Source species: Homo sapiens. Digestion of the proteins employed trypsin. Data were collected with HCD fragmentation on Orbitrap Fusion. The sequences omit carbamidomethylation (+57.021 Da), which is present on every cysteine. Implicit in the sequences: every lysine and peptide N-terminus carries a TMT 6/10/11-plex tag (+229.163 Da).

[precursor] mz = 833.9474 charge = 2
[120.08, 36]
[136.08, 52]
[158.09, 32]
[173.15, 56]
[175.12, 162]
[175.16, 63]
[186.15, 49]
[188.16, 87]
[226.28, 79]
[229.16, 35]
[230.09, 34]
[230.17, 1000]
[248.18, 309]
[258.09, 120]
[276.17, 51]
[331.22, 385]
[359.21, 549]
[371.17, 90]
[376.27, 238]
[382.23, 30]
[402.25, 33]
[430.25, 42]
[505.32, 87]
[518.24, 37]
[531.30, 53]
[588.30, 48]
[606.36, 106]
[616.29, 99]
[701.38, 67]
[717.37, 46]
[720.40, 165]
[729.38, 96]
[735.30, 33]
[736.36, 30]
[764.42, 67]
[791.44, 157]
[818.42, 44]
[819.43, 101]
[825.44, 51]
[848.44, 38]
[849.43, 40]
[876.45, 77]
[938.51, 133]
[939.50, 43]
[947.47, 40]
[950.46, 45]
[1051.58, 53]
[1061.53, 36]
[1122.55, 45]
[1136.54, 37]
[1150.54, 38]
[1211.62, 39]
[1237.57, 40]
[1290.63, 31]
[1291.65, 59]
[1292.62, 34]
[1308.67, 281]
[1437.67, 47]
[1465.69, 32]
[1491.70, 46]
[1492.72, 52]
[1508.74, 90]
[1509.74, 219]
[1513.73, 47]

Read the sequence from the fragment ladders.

The precursor, m/z 833.9474 with charge state 2+, has neutral mass 1665.880 Da.

The y series is read from the C-terminus and starts from water plus a proton (19.018):
y1 376.27: +357.25 = K(+229.16)
y2 505.32: +129.05 = E
y3 606.36: +101.04 = T
y4 720.40: +114.04 = N
y5 791.44: +71.04 = A
y6 938.51: +147.07 = F
y7 1051.58: +113.07 = L/I
y8 1211.62: +160.04 = C(+57.02)
y9 1308.67: +97.05 = P
The last y ion falls 358.22 short of MH+, which corresponds to E with the terminal +229.16

We read the b series from the N-terminus, starting from a proton (1.007):
b1 359.21: +358.20 = E with the terminal +229.16
b3 616.29: +257.08 = a gap, perhaps C(+57.02) + P
b4 729.38: +113.09 = L/I
b5 876.45: +147.07 = F
b6 947.47: +71.02 = A
b7 1061.53: +114.06 = N
Between the last b ion and the whole peptide (MH+ - H2O): 587.35 = a stretch of undetermined residues

Peptide: EPCLFANTEK | calculated mass: 1665.880 Da. The masses do not tell L from I, so that choice is not read from the ladders.

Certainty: 0.99
Marked peaks: 120.08 = imm F; 230.09 = internal PC-CO; 230.17 = cleaved tag; 258.09 = internal PC; 331.22 = a1; 359.21 = b1; 371.17 = internal PCL; 376.27 = y1; 505.32 = y2; 518.24 = internal PCLF; 588.30 = a3; 606.36 = y3; 616.29 = b3; 701.38 = a4; 720.40 = y4; 729.38 = b4; 791.44 = y5; 825.44 = precursor-NH3++; 876.45 = b5; 938.51 = y6; 947.47 = b6; 1051.58 = y7; 1061.53 = b7; 1211.62 = y8; 1291.65 = y9-NH3; 1308.67 = y9